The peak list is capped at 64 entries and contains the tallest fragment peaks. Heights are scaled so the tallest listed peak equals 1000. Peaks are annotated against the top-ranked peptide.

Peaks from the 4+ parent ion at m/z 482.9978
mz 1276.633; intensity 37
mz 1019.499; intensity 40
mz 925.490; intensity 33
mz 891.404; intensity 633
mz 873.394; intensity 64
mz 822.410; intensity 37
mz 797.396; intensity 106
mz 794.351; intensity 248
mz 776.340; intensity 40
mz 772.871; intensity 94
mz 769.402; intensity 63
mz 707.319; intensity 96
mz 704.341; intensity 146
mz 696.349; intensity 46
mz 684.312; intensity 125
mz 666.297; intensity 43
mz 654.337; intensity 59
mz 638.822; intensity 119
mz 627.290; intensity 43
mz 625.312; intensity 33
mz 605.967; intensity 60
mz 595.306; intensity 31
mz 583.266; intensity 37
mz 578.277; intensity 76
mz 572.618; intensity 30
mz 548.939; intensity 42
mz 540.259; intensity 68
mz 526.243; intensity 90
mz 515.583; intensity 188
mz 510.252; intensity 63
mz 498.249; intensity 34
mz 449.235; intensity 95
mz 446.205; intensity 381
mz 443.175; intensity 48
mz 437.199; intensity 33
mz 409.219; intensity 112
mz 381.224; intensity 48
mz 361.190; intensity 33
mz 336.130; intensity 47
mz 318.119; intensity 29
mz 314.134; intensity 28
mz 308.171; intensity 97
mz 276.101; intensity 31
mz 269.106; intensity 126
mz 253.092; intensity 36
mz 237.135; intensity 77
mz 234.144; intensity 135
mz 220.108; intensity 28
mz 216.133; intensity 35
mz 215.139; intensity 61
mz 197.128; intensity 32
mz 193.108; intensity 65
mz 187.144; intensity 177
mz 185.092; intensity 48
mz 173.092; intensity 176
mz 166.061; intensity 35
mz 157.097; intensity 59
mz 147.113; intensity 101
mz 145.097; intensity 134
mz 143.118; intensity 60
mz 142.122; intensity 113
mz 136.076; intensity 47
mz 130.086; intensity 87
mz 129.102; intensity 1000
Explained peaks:
m/z 147.113: y1
m/z 234.144: y2
m/z 449.235: y4
m/z 578.277: y5
m/z 707.319: y6
m/z 794.351: y7
m/z 891.404: y8
m/z 446.205: y8^2
m/z 1019.499: y9
m/z 510.252: y9^2
m/z 595.306: y11^2
m/z 1276.633: y12
m/z 638.822: y12^2
m/z 704.341: y13^2
m/z 772.871: y14^2
m/z 515.583: y14^3
m/z 822.410: y15^2
m/z 605.967: y17^3
m/z 215.139: b2
m/z 797.396: b8
m/z 129.102: y1-H2O
m/z 130.086: y1-NH3
m/z 216.133: y2-H2O
m/z 173.092: y3-NH3^2
m/z 776.340: y7-H2O
m/z 873.394: y8-H2O
m/z 437.199: y8-H2O^2
m/z 197.128: b2-H2O
m/z 187.144: a2
m/z 769.402: a8
m/z 157.097: int PS-CO
m/z 185.092: int PS
m/z 237.135: int VH
m/z 269.106: int HM
m/z 276.101: int MSG
m/z 308.171: int AVH
m/z 314.134: int PSE
m/z 409.219: int TAVH
m/z 443.175: int PSEE
Candidate: ITAVHMSGLKPSEESQSK (very high)
Calculated mass: 1927.9673 Da
Precursor error: -2.7 ppm
Explained intensity: 79%
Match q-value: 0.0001
Measured neutral mass: 1927.962 Da

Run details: Derived from Marchantia polymorpha. Peptides were generated by digestion with trypsin. The spectra come from Orbitrap Exploris 480, and fragmentation was by HCD.